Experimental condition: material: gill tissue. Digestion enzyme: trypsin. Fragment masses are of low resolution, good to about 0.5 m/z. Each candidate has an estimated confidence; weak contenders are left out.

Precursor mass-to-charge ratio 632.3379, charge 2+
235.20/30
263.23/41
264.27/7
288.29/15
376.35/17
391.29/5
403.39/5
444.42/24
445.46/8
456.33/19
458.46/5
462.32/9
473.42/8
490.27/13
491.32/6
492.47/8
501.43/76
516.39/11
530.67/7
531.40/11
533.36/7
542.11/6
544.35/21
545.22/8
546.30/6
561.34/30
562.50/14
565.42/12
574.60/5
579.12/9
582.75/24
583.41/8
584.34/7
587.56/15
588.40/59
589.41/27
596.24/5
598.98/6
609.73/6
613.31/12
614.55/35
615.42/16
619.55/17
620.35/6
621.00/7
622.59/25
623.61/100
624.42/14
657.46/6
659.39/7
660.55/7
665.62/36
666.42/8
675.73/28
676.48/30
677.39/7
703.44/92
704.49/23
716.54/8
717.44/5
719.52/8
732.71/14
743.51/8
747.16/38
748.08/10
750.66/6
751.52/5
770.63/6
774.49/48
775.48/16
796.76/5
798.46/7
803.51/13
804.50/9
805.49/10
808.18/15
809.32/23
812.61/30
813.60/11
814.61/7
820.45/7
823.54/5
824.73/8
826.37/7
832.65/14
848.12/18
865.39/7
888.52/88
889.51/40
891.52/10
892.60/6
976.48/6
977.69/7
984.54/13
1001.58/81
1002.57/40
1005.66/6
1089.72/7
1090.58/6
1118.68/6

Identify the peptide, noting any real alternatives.
VYLNADGSGVIR - 0.99

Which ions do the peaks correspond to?
ion	m/z
y2	288.29
y4	444.42
y5	531.40
y6	588.40
y7	703.44
y8	774.49
y9	888.52
y10	1001.58
y10 2+	501.43
b2	263.23
b3	376.35
b4	490.27
b5	561.34
b6	676.48
b8	820.45
b10	976.48
b11	1089.72
y10-NH3	984.54
b4-NH3	473.42
b5-NH3	544.35
b6-NH3	659.39
b8-NH3	803.51
a2	235.20
a4	462.32
a5	533.36
parent-H2O 2+	623.61
y4 M+1	445.46
b4 M+1	491.32
b5-NH3 M+1	545.22
b5 M+1	562.50
y6 M+1	589.41
b6 M+1	677.39
y7 M+1	704.49
y8 M+1	775.48
y9 M+1	889.51
y10 M+1	1002.57
b11 M+1	1090.58

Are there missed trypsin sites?
No.